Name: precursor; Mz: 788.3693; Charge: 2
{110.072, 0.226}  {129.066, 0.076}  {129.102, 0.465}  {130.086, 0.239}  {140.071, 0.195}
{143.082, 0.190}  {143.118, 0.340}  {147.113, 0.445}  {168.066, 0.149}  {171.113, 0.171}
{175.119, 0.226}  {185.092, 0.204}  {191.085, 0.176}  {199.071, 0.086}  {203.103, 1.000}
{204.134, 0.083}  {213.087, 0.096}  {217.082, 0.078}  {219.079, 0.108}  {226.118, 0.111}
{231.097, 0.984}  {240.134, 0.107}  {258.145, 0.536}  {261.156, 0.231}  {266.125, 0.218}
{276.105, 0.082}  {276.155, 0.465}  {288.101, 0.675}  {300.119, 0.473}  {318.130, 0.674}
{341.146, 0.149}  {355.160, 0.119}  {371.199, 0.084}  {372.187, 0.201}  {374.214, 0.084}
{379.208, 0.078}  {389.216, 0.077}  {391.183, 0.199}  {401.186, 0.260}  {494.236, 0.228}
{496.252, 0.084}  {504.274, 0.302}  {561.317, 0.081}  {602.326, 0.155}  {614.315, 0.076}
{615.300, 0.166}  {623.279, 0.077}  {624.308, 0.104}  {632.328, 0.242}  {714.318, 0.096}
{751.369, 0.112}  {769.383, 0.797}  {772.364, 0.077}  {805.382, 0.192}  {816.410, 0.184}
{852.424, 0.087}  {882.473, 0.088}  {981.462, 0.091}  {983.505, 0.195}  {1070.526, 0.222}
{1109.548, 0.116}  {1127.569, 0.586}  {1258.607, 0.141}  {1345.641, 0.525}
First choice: TESMGSTIHQLDEK
Chance of being right: 99%
Chemical formula: C64H106N18O26S
Theoretical neutral mass: 1574.7246 Da
Error: -0.4 ppm
Measured neutral mass: 1574.724 Da
Order taken from the database: T1-E2, G5-T7, Q10-L11
Peaks accounted for: 203.10 = a(2) | 231.10 = b(2) | 769.38 = y(6) | 318.13 = b(3) | 1127.57 = y(10) | 258.15 = y(2)-H2O | 1345.64 = y(12) | 300.12 = b(3)-H2O | 129.10 = y(1)-H2O | 276.16 = y(2) | 147.11 = y(1) | 632.33 = y(5) | 130.09 = y(1)-NH3 | 494.24 = int(HQLD) | 110.07 = Imm-H | 266.13 = int(HQ) | 391.18 = y(3) | 191.09 = int(SM-CO) | 615.30 = y(5)-NH3 | 1258.61 = y(11) | 1109.55 = y(10)-H2O | 751.37 = y(6)-H2O | 219.08 = int(SM) | 213.09 = b(2)-H2O | 882.47 = y(7) | 199.07 = int(ES-H2O) | 217.08 = int(ES) | 379.21 = int(IHQ) | 614.32 = y(5)-H2O

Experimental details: Species in the dataset: Spodoptera frugiperda and Trichoplusia ni. Sample conditions: strain: Sf21; material: cells; extract: tryptic peptides, high pH reversed-phase prefractionated; method: MaxQuant Andromeda peak list, HCD FTMS. The digestion used trypsin. Note that fragments of known charge are reported as if singly charged.